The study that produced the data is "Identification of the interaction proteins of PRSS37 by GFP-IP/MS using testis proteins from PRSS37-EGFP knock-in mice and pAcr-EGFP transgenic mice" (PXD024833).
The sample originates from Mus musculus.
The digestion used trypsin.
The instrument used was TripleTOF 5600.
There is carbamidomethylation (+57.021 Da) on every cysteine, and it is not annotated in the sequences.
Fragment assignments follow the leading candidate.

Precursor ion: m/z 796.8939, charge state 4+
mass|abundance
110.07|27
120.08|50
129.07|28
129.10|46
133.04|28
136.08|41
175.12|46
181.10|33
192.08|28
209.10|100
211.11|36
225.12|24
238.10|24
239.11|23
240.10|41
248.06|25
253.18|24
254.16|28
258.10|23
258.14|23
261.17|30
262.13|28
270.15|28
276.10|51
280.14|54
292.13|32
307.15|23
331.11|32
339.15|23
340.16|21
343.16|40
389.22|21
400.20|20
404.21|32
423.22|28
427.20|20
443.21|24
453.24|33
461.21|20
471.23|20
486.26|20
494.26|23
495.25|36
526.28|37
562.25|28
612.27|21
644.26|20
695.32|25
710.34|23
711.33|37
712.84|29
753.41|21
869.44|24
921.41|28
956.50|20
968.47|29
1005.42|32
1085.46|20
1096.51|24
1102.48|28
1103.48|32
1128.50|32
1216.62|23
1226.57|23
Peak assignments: 175.12 (y1+ +R), 921.41 (y7+), 461.21 (y7++), 209.10 (b2+ +AH), 280.14 (b3+ +A), 526.28 (b5+ +FV), 753.41 (b7+ +VQ), 712.84 (b12++), 262.13 (b3-H2O+), 110.07 (Imm-H), 120.08 (Imm-F)
Proposed peptide: AHAFVVQQREEELQQTLQQEQNM(+15.99)LDR [0.90]
Elemental formula: C133H214N42O47S
Mass error: +3.1 ppm
Share of listed intensity explained: 23%
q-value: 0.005
Neutral mass: 3183.546 Da
Order not fixed by the main ion series: A1-H2, F4-V5, V6-Q7, Q8-E12, L13-Q19, E20-D25